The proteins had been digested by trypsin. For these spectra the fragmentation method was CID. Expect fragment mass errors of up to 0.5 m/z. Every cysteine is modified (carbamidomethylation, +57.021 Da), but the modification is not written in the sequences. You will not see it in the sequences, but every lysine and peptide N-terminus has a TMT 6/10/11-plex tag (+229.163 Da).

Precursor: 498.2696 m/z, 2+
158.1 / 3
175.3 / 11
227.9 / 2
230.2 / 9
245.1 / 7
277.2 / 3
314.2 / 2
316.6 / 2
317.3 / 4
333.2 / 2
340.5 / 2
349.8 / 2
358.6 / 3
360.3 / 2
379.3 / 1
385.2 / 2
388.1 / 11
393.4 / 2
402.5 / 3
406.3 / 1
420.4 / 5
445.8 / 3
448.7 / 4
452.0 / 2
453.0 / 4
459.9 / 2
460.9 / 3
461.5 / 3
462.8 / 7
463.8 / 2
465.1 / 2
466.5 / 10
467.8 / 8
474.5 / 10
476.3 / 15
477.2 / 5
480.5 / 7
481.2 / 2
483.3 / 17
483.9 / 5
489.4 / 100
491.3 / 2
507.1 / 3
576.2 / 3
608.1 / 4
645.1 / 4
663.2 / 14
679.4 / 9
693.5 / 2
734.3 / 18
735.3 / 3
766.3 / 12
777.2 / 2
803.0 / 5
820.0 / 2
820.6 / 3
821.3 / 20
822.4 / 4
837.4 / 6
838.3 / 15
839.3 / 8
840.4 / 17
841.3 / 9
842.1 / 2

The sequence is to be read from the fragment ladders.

With m/z 498.2696 and charge 2+, the precursor has a neutral mass of 994.525 Da.

Take water plus a proton (19.018) as the start and read the y series from the C-terminus:
y1 175.3: +156.3 = R
y3 333.2: +157.9 = a gap that fits A + S, or G + T (order open)
y4 420.4: +87.2 = S
y ion 679.4: +259.0 = a gap that fits C(+57.02) + V, or M + Q (order open)
Whole peptide (MH+) minus the last y ion: 316.1 = S with the terminal +229.16

b ladder, starting at 1.007 for a proton, read from the N-terminus:
b1 317.3: +316.3 = S with the terminal +229.16
b2 388.1: +70.8 = A
b ion 663.2: +275.1 = a gap that fits C(+57.02) + D, or F + Q, or M(+15.99) + Q (order open)
b ion 734.3: +71.1 = A
b ion 821.3: +87.0 = S
Last b -> MH+ - H2O (whole peptide): 156.2 = R

b 388.1 plus y 420.4 differs from the neutral mass plus two protons by 188.0 = a gap that fits G + M, or S + T (order open)

Together the steps give SA(188.0 Da)SASR, with each open stretch written as its mass.

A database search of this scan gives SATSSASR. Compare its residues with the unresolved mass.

The gap of 188.0 is TS, calculated 188.080.
Peptide mass: 994.525 Da (calculated).

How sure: 0.99
Assignments: 158.1 = y1-NH3, 175.3 = y1, 317.3 = b1, 333.2 = y3, 360.3 = a2, 388.1 = b2, 420.4 = y4, 663.2 = b5, 679.4 = y7, 734.3 = b6, 735.3 = b6 isotope, 821.3 = b7, 822.4 = b7 isotope